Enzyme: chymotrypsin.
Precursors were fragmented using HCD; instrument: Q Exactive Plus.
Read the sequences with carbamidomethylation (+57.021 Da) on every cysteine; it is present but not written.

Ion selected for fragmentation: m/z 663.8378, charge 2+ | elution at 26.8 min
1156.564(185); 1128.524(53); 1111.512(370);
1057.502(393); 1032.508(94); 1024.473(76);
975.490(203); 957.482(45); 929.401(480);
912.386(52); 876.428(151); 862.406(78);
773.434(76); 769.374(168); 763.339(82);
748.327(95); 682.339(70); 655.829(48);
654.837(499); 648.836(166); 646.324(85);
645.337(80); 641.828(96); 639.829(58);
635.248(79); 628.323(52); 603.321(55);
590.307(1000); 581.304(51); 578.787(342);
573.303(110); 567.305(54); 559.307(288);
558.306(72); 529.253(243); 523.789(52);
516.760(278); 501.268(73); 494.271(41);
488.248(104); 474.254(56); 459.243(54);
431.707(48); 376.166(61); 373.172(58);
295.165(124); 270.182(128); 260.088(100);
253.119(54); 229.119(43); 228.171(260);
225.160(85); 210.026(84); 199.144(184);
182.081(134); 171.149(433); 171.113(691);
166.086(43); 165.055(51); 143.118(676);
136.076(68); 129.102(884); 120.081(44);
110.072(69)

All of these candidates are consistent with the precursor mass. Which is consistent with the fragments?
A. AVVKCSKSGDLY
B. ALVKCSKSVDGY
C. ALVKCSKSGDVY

AVVKCSKSGDLY, candidate A.

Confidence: confident
Marked peaks: Imm-Y = 136.076, a2 = 143.118, b2 = 171.113, internal-VV-CO = 171.149, y1 = 182.081, internal-VV = 199.144, internal-VK = 228.171, internal-DL = 229.119, internal-SGD = 260.088, b3 = 270.182, y2 = 295.165, internal-SGDL = 373.172, internal-KCS = 376.166, b9²⁺ = 459.243, b10²⁺ = 516.760, y9²⁺ = 529.253, b5 = 558.306, b11²⁺ = 573.303, y10²⁺ = 578.787, y11²⁺ = 628.323, b6 = 645.337, parent-H2O²⁺ = 654.837, y6 = 682.339, y7 = 769.374, b7 = 773.434, y8-NH3 = 912.386, y8 = 929.401, b10 = 1032.508, y9 = 1057.502, y10 = 1156.564